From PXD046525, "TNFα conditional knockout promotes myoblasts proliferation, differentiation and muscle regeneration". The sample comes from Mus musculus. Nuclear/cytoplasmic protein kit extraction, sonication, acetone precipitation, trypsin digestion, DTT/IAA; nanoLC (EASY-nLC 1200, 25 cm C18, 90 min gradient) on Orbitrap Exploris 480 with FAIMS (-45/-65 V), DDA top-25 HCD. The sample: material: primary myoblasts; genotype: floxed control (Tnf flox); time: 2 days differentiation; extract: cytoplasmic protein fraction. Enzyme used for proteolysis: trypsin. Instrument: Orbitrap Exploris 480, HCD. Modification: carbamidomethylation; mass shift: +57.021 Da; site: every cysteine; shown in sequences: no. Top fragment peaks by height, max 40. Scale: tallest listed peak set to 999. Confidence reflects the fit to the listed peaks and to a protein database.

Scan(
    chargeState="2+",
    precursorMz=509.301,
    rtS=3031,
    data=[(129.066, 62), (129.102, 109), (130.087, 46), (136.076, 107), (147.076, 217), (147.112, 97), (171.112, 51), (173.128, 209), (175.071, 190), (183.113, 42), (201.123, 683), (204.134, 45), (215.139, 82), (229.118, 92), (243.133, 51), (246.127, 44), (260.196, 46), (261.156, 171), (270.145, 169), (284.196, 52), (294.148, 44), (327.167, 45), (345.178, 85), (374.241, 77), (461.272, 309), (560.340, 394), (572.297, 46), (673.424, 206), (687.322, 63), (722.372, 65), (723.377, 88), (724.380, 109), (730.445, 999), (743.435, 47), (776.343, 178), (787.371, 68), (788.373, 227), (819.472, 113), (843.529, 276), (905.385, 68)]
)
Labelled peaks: 147.11: y1 +K | 204.13: y2 +G | 261.16: y3 +G | 374.24: y4 +L | 461.27: y5 +S | 560.34: y6 +V | 673.42: y7 +L | 730.45: y8 +G | 843.53: y9 +L | 175.07: b2 +SS | 345.18: b4 +LG | 129.10: y1-H2O | 130.09: y1-NH3 | 270.15: b3-H2O | 327.17: b4-H2O | 147.08: a2 | 171.11: internal LG | 173.13: internal SL-CO | 183.11: internal SL-H2O | 201.12: internal SL | 284.20: internal LGL
Peptide: SSLGLVSLGGK
Est. probability: 99%
Lower-ranked matches: nothing close
Modified residues: none; Chemical formula: C44H80N12O15; Monoisotopic mass: 1016.5866 Da; Matched intensity: 74%; Bonds covered: 9 of 10; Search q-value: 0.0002; From protein: Serpin H1 (Serpinh1, P19324); Taxon: Mus musculus; Measured neutral mass: 1016.587 Da